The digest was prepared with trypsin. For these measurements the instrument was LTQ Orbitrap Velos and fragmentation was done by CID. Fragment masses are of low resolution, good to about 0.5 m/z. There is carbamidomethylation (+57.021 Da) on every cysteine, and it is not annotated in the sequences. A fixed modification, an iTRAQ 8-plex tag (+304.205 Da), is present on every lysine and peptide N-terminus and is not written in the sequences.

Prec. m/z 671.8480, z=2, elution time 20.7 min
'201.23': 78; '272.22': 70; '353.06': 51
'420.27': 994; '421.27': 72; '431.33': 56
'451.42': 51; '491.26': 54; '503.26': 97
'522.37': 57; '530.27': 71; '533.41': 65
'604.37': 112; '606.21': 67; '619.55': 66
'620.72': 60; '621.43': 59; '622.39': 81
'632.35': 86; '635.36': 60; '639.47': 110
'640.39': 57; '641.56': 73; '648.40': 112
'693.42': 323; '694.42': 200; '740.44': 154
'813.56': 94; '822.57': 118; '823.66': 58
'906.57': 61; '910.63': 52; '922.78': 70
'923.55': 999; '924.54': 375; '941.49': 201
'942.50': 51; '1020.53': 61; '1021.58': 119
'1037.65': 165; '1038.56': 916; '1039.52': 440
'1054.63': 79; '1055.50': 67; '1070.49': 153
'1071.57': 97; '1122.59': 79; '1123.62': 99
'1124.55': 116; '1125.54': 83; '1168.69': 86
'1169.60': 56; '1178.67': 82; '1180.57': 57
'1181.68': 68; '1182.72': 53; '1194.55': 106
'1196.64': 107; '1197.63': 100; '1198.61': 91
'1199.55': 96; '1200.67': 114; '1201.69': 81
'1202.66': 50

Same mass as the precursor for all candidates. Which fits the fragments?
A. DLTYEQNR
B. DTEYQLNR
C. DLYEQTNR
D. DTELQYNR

The peptide is DTEYQLNR (B).

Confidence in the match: 0.99
Assignments:
| m/z | ion |
|---|---|
| 272.22 | y2-NH3 |
| 420.27 | b1 |
| 421.27 | b1 isotope |
| 503.26 | b2-H2O |
| 530.27 | y4 |
| 622.39 | a3 |
| 632.35 | b3-H2O |
| 693.42 | y5 |
| 813.56 | b4 |
| 822.57 | y6 |
| 823.66 | y6 isotope |
| 923.55 | y7 |
| 924.54 | y7 isotope |
| 941.49 | b5 |
| 942.50 | b5 isotope |
| 1037.65 | b6-NH3 |
| 1054.63 | b6 |
| 1055.50 | b6 isotope |
| 1168.69 | b7 |
| 1169.60 | b7 isotope |